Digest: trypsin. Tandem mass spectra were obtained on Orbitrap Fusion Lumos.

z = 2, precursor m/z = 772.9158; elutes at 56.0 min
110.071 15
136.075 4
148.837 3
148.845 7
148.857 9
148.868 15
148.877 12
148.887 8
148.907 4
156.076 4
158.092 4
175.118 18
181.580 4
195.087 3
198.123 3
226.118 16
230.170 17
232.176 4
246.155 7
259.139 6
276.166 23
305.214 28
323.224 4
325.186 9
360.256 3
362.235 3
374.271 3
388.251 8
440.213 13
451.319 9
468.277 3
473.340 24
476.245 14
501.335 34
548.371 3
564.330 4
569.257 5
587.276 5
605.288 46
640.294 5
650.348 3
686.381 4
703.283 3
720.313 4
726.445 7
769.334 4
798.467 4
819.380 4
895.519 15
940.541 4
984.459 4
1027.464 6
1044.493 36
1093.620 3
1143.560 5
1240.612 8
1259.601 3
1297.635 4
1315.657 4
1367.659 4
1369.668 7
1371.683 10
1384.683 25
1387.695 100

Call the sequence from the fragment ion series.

For precursor m/z 772.9158 and charge 2+: neutral mass 1543.817 Da.

y ladder from the C-terminus, baseline water + proton = 19.018:
y1 175.118: +156.100 = R
y2 276.166: +101.048 = T
y4 476.245: +200.079 = possibly A + E
y5 605.288: +129.043 = E
y6 720.313: +115.025 = D
y7 819.380: +99.067 = V
y9 1044.493: +225.113 = possibly P + Q
y10 1143.560: +99.067 = V
Subtract the last y ion from the whole peptide (MH+): 401.26 = P with the terminal +304.21

From the N-terminus, the b series, with one proton (1.007) as its origin:
b2 501.335: +500.328 = possibly P + V, after taking off the terminal +304.21
b4 726.445: +225.110 = possibly P + Q
b6 940.541: +214.096 = possibly D + V

That gives (tmtpro)-PV<225.110>VDE<200.079>TR; these steps do not settle the rest.

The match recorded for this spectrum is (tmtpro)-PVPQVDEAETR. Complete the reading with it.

PQ accounts for the 225.110 gap (calc. 225.111).
AE accounts for the 200.079 gap (calc. 200.080).
Total: 1543.817 Da calculated, 1543.817 Da from the precursor.

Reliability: high
Ions assigned:
* 158.092 = y1-NH3
* 175.118 = y1
* 259.139 = y2-NH3
* 276.166 = y2
* 305.214 = tag ion
* 325.186 = int. VPQ
* 374.271 = a1
* 440.213 = int. PQVD
* 473.340 = a2
* 476.245 = y4
* 501.335 = b2
* 569.257 = int. PQVDE
* 587.276 = y5-H2O
* 605.288 = y5
* 640.294 = int. PQVDEA
* 703.283 = y6-NH3
* 720.313 = y6
* 726.445 = b4
* 819.380 = y7
* 940.541 = b6
* 1027.464 = y9-NH3
* 1044.493 = y9
* 1143.560 = y10